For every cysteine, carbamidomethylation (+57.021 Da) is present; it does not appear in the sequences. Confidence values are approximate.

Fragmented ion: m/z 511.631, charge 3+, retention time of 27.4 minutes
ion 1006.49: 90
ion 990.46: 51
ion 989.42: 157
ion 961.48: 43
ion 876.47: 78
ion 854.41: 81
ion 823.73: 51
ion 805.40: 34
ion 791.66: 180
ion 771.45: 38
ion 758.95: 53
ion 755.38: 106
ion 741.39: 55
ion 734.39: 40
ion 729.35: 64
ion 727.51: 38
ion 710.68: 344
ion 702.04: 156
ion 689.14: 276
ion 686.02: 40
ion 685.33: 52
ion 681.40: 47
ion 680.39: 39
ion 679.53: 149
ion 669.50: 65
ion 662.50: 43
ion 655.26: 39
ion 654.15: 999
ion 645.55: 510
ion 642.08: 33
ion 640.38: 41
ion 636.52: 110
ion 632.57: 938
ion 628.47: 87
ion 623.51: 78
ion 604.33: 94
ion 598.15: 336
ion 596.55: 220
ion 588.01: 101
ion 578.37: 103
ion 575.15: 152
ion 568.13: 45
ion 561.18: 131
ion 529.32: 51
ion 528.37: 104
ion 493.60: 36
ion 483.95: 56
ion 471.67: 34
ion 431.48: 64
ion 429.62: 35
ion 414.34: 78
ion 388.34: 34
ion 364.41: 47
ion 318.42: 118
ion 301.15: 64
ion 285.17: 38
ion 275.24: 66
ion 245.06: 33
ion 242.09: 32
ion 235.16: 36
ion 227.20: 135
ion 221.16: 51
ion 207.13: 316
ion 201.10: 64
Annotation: y(2) = 318.42 | y(3) = 431.48 | y(4) = 578.37 | y(5) = 679.53 | y(9)^2+ = 568.13 | y(10)^2+ = 596.55 | y(11)^2+ = 654.15 | y(12)^2+ = 710.68 | b(2) = 227.20 | b(7) = 755.38 | b(8) = 854.41 | y(2)-NH3 = 301.15 | y(5) iso1 = 680.39
ID: LIDGREAVTFLK[Carbamyl]K, 80%

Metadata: Material from Caenorhabditis elegans was analysed. Digestion: trypsin. Spectra from Orbitrap Fusion Lumos, fragmentation method HCD. Fragment tolerance: 0.5 m/z.